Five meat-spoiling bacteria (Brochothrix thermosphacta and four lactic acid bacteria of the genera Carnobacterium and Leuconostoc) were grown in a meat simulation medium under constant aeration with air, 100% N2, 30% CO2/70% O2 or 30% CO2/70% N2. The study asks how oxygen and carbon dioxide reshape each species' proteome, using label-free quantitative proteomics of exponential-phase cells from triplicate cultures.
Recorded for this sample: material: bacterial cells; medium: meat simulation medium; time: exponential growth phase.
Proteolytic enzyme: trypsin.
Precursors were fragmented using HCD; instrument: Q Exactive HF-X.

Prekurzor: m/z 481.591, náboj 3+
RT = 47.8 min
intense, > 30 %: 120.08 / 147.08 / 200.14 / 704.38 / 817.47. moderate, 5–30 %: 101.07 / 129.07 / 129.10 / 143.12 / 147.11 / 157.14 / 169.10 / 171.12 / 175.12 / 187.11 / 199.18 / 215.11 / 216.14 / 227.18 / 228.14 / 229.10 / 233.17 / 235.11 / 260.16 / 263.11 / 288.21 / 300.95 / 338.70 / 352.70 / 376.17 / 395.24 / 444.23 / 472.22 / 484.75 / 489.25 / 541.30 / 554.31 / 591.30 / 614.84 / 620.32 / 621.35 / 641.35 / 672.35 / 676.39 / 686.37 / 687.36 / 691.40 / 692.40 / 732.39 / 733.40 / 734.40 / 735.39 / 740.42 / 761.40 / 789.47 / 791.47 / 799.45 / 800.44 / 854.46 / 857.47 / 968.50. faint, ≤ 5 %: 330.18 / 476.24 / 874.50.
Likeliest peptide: VDFINNVSHELR (very high)
Modified residues: none; Molecular formula: C63H99N19O20; Matched intensity: 21%; Cleavages seen: 10 of 11; Stretches of unproven order: H9-E10
What each peak is:
| m/z | ion |
|---|---|
| 120.08 | immonium F |
| 641.35 | y(5) |
| 968.50 | y(8) |
| 484.75 | y(8)++ |
| 215.11 | b(2) |
| 187.11 | a(2) |
| 489.25 | internal FINN |
| 672.35 | y(11)++ |
| 175.12 | y(1) |
| 541.30 | y(9)++ |
| 854.46 | y(7) |
| 740.42 | y(6) |
| 554.31 | y(4) |
| 288.21 | y(2) |
| 614.84 | y(10)++ |
| 476.24 | y(8)-NH3++ |